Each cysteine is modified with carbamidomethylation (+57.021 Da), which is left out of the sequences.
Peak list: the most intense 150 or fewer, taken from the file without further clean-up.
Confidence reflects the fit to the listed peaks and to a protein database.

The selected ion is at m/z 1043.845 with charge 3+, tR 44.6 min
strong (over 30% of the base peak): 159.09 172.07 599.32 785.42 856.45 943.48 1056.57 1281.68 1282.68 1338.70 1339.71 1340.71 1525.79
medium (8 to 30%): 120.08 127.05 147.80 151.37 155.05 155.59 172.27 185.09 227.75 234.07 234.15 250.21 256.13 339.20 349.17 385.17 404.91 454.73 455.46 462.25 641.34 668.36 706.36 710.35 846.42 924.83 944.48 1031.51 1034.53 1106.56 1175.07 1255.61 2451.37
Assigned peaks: 234.15 (y2), 349.17 (y3), 462.25 (y4), 599.32 (y5), 785.42 (y7), 856.45 (y8), 943.48 (y9), 1056.57 (y10), 1281.68 (y12), 641.34 (y12(2+)), 1338.70 (y13), 172.07 (b2), 155.05 (b2-17), 185.09 (internal SP), 256.13 (internal SPA), 339.20 (internal PQI), 385.17 (internal PASE), 120.08 (immonium F), 159.09 (immonium W), 944.48 (y9 iso1), 1282.68 (y12 iso1), 1339.71 (y13 iso1), 1340.71 (y13 iso2)
Assignment: GNSPASEGLLTFDASSAWGPQISASVHLDSK
How sure: very likely, 90%
Share of listed intensity explained: 63%; Bonds covered: 11 of 30; Precursor neutral mass: 3128.513 Da; Residues whose order the peaks leave open: G1-N2, S3-W18, P20-Q21, S25-V26, S30-K31

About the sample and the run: The digesting enzyme was trypsin. Data were collected on Q Exactive.